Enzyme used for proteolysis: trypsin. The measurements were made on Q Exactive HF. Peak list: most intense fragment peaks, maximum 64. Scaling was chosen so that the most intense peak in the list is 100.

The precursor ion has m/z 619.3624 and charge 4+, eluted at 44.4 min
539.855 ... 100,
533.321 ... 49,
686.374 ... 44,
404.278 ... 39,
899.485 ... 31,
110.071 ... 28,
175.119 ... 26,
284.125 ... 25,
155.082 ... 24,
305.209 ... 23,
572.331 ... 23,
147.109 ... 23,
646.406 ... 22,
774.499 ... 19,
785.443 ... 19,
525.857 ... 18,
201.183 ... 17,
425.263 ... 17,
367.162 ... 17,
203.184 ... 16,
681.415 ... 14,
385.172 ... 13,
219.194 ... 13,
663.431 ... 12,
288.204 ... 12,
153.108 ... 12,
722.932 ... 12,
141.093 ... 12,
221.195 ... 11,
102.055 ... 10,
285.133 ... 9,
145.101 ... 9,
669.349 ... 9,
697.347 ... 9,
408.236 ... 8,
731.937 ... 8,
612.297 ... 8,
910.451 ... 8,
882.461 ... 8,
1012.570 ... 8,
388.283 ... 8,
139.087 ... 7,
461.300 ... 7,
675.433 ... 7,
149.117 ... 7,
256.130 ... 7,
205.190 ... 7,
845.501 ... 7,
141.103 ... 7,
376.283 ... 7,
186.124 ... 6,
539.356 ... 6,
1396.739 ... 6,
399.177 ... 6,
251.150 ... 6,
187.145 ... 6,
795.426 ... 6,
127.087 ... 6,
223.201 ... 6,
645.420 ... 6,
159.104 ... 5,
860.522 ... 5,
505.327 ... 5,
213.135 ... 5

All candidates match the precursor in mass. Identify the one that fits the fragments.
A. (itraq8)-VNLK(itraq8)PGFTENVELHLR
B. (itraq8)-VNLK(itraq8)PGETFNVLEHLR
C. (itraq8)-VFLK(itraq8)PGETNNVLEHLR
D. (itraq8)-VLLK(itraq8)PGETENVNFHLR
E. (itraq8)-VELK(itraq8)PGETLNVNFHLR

Answer: E, (itraq8)-VELK(itraq8)PGETLNVNFHLR.

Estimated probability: 99%
Matched peaks: [(102.06, "E immonium"), (110.07, "H immonium"), (127.09, "internal PG-CO"), (155.08, "internal PG"), (175.12, "y1"), (213.14, "y3++"), (251.15, "internal HL"), (284.13, "internal PGE"), (285.13, "internal FH"), (288.20, "y2"), (376.28, "a1"), (385.17, "internal PGET"), (399.18, "internal NFH"), (404.28, "b1"), (408.24, "y3-NH3"), (425.26, "y3"), (505.33, "a2"), (533.32, "b2"), (539.86, "b4++"), (572.33, "y4"), (612.30, "internal PGETLN"), (646.41, "b3"), (669.35, "y5-NH3"), (675.43, "internal ELK(itraq8)"), (681.42, "b7++"), (686.37, "y5"), (722.93, "b8-H2O++"), (731.94, "b8++"), (785.44, "y6"), (845.50, "b10++"), (882.46, "y7-NH3"), (899.49, "y7"), (1012.57, "y8"), (1396.74, "y12")]